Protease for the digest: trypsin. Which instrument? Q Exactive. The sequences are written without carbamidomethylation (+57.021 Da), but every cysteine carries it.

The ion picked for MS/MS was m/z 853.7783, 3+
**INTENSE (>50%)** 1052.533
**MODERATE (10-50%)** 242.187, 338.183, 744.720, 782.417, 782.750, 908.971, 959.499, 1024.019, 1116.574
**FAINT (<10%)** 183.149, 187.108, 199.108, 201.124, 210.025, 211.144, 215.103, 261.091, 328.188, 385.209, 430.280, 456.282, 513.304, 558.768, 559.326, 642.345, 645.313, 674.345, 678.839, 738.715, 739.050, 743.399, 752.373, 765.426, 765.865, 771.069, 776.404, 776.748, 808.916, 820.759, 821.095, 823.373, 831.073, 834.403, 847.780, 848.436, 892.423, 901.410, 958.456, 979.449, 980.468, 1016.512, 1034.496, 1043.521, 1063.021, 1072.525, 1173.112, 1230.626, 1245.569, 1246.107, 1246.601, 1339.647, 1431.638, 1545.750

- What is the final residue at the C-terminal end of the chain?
  Arginine, written R.

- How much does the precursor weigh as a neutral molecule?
  2558.313 Da, which is the difference m/z − 1.00728 multiplied by 3.

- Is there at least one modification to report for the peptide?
  The answer is no.

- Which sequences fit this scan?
  1. VDLKGETLSIFGPWRGEDEALAR [0.99]

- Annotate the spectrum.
  187.11 a2
201.12 internal LS
215.10 b2
242.19 internal LK
328.19 b3
385.21 internal EALA
430.28 y4
456.28 b4
513.30 b5
559.33 y5
642.35 b6
674.35 y6
678.84 y12²⁺
743.40 b7
744.72 y20³⁺
752.37 y13²⁺
782.42 y21³⁺
782.75 y21³⁺ 13C
808.92 y14²⁺
820.76 y22³⁺
821.10 y22³⁺ 13C
847.78 prec-H2O³⁺
908.97 y16²⁺
959.50 y17²⁺
1016.51 y9
1024.02 y18²⁺
1043.52 y19-H2O²⁺
1052.53 y19²⁺
1116.57 y20²⁺
1173.11 y21²⁺
1230.63 y22²⁺
1339.65 y12-NH3